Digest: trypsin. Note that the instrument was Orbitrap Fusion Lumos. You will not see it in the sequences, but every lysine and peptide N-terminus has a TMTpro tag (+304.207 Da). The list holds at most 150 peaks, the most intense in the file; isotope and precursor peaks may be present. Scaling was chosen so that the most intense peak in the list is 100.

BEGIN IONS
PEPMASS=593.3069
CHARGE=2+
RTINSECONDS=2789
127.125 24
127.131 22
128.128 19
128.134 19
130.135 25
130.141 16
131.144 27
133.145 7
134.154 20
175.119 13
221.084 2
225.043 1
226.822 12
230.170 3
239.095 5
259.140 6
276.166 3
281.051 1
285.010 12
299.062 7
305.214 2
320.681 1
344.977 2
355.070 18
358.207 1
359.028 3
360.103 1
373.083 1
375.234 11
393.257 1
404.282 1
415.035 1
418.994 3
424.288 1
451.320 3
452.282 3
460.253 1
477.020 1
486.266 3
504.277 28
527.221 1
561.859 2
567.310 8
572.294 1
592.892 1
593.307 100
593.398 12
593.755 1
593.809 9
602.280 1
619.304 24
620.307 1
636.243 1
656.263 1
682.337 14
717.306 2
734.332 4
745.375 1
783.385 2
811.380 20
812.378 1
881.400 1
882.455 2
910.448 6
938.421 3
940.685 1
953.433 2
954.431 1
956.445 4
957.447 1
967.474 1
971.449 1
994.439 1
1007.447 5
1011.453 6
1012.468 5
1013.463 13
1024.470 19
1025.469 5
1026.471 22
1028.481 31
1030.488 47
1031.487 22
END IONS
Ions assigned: 127.13 = tag reporter, 127.13 = tag reporter, 128.13 = tag reporter, 128.13 = tag reporter, 130.14 = tag reporter, 130.14 = tag reporter, 131.14 = tag reporter, 133.15 = tag reporter, 134.15 = tag reporter, 175.12 = y1, 259.14 = y2-NH3, 276.17 = y2, 305.21 = tag ion, 358.21 = y3-NH3, 360.10 = internal DDE, 375.23 = y3, 424.29 = a1, 452.28 = b1, 486.27 = y4-H2O, 504.28 = y4, 567.31 = b2, 593.31 = p 2+, 593.81 = p 2+ iso1, 602.28 = y5-NH3, 619.30 = y5, 620.31 = y5 iso1, 682.34 = b3, 717.31 = y6-NH3, 734.33 = y6, 783.39 = a4, 811.38 = b4, 812.38 = b4 iso1, 882.46 = a5, 910.45 = b5
Proposed peptide: FDDEVTR, probability 99%
Mods: only the fixed ones | Elemental formula: C45[13C]7H81N11[15N]2O18 | Theoretical neutral mass: 1184.5998 Da | Error: -0.5 ppm | Intensity explained: 60% | Cleavages seen: 6 of 6 | Observed mass: 1184.599 Da | Stretches of unproven order: none